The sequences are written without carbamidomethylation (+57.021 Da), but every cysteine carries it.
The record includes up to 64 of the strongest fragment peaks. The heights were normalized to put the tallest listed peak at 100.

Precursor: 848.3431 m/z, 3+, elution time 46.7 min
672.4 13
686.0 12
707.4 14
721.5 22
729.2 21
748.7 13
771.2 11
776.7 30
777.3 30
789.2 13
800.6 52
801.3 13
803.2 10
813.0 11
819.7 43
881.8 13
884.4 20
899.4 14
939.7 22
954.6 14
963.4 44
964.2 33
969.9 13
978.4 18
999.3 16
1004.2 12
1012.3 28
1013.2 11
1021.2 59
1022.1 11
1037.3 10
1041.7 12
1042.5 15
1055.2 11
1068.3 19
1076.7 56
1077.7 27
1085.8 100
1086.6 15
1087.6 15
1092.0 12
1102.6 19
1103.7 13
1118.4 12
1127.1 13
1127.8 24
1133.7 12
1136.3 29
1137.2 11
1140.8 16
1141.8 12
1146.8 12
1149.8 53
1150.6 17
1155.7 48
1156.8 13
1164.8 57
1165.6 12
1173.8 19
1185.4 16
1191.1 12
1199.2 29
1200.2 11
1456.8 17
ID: no reliable match

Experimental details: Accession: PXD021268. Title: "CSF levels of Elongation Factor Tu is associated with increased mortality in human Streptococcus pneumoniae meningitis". Organism: Homo sapiens. Recorded for this sample: material: cerebrospinal fluid; clinical group: pneumococcal meningitis; time: hospital admission, before antibiotics. Protease: trypsin. Acquired on LTQ Orbitrap with CID. Fragment tolerance: 0.5 m/z.